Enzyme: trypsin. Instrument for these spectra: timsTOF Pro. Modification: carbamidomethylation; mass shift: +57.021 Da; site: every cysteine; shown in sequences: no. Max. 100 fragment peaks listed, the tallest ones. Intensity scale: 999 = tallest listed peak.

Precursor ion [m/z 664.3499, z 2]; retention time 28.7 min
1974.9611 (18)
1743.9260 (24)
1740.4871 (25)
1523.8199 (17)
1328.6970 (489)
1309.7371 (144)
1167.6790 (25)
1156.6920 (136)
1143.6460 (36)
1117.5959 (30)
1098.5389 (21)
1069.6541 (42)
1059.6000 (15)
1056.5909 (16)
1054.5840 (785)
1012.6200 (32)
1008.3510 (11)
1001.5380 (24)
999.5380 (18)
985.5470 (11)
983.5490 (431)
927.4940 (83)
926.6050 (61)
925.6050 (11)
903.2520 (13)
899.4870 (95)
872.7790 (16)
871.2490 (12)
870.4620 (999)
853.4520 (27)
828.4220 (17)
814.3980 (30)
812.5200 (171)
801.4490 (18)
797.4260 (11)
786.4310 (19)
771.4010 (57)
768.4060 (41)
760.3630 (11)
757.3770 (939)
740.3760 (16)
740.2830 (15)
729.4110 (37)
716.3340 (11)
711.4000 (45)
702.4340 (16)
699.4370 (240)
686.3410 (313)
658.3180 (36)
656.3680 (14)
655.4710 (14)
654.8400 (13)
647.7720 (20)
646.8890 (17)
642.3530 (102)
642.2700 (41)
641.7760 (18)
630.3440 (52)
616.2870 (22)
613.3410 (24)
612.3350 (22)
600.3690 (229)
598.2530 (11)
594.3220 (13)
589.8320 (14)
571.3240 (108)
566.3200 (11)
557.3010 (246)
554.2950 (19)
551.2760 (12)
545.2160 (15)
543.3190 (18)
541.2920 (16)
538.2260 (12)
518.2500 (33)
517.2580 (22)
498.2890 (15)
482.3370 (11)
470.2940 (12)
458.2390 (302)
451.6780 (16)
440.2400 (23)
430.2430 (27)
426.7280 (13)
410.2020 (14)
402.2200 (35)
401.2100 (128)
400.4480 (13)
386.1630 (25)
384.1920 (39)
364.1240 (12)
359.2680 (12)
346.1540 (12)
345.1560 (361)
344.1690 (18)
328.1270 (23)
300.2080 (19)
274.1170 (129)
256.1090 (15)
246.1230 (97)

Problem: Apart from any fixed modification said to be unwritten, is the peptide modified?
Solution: No modification to report.

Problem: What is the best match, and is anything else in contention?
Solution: CIAIIAEGVPER, 99%

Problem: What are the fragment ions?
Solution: 246.1230 is a2, 256.1090 is b2-H2O, 274.1170 is b2, 345.1560 is b3, 401.2100 is y3, 426.7280 is y8-H2O²⁺, 430.2430 is a4, 458.2390 is b4, 557.3010 is y5, 571.3240 is b5, 642.3530 is b6, 686.3410 is y6, 757.3770 is y7, 771.4010 is b7, 828.4220 is b8, 870.4620 is y8, 927.4940 is b9, 983.5490 is y9, 1054.5840 is y10, 1167.6790 is y11
Likely also present: TASGSLIVGPSIVK, charge 2, m/z 664.88; its peaks: 517.2580 is b6, 600.3690 is y6, 630.3440 is b7, 699.4370 is y7, 729.4110 is b8, 786.4310 is b9, 812.5200 is y8, 925.6050 is y9, 1069.6541 is y11, 1156.6920 is y12